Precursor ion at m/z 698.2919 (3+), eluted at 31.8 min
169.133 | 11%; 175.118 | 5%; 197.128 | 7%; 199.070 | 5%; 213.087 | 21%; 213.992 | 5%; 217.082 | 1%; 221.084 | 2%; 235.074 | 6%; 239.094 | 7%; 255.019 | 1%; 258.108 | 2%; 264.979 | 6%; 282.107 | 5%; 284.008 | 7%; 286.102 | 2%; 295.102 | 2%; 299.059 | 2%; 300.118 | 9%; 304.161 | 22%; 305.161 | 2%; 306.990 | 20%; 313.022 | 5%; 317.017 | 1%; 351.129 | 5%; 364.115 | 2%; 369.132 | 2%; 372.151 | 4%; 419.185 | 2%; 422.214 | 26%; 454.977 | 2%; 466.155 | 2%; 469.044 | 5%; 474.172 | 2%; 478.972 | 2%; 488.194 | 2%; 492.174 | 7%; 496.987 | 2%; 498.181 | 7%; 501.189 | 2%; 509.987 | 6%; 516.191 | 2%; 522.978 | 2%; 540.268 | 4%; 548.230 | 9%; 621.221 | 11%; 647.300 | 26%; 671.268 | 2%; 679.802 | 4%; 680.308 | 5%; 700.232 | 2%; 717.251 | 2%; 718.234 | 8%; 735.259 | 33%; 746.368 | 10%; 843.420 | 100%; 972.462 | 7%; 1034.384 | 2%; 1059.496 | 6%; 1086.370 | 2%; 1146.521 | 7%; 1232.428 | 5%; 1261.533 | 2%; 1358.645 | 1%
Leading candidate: M[+15.9949]SEQENPDSSEPVVEDER
Assignment confidence: 0.99
Elemental formula: C82H129N23O39S
Calculated mass: 2091.8539 Da
Share of listed intensity explained: 77%
Bond coverage: 16 of 17
Protein: Aspartyl/asparaginyl beta-hydroxylase (ASPH, Q12797)
Location: 230-247
Protein's organism: Homo sapiens
Observed mass: 2091.854 Da
Annotated peaks: y1 175.12; y2 304.16; y3 419.19; y4 548.23; y5 647.30; y6 746.37; y7 843.42; y7^2 422.21; y8 972.46; y9 1059.50; y10 1146.52; y11 1261.53; y12^2 679.80; b2 235.07; b3 364.12; b4 492.17; b5 621.22; b6 735.26; b9 1034.38; b3-CH4SO 300.12; b4-H2O 474.17; b6-H2O 717.25; b6-NH3 718.23; b11-H2O 1232.43; internal PV-CO 169.13; internal PV 197.13; internal SE-H2O 199.07; internal PD 213.09; internal SE 217.08; internal EQ 258.11; internal QEN 372.15; internal PDSSE 516.19; internal PVVED 540.27; y12^2 iso1 680.31

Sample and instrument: Organism: Homo sapiens. Fragmentation type: HCD.